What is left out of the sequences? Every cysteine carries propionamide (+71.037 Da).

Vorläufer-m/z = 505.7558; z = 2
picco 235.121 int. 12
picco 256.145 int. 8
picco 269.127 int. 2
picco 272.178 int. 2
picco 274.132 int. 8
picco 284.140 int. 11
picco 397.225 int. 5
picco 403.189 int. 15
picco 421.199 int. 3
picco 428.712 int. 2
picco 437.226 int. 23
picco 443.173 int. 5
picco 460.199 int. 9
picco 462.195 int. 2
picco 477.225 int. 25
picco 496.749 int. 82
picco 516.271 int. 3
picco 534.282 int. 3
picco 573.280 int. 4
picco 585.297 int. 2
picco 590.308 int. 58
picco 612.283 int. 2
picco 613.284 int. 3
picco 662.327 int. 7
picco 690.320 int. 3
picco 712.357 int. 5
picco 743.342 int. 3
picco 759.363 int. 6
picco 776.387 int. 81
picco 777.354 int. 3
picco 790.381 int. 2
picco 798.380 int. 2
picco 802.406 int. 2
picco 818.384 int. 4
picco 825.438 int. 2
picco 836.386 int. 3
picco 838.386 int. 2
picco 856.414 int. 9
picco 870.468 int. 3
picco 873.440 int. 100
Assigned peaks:
235.12 → b2+
256.15 → internal PW-CO
284.14 → internal PW
397.23 → internal PWI
403.19 → b3-H2O+
421.20 → b3+
428.71 → y6-NH3++
437.23 → y6++
460.20 → y3-NH3+
477.23 → y3+
496.75 → precursor-H2O++
516.27 → b4-H2O+
534.28 → b4+
573.28 → y4-NH3+
590.31 → y4+
690.32 → b5-H2O+
759.36 → y5-NH3+
776.39 → y5+
818.38 → b6-H2O+
836.39 → b6+
856.41 → y6-NH3+
873.44 → y6+
Peptide call: HPWICQR
ID confidence: 99%
Formula: C45H67N15O10S | Precursor mass error: +5.4 ppm | Share of listed intensity explained: 89% | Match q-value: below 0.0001 | Protein: Calcium/calmodulin-dependent protein kinase type II subunit delta (CAMK2D, Q13557) | Protein's organism: Homo sapiens | Order not shown by the fragments: C5-Q6

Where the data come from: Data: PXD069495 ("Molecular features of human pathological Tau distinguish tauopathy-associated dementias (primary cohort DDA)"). The biological source of the sample is Homo sapiens. Recorded for this sample: material: cerebral cortex; clinical group: chronic traumatic encephalopathy; extract: sarkosyl-insoluble fraction. The peptides come from proteins digested with trypsin. The mass spectrometer used for acquisition was timsTOF Pro.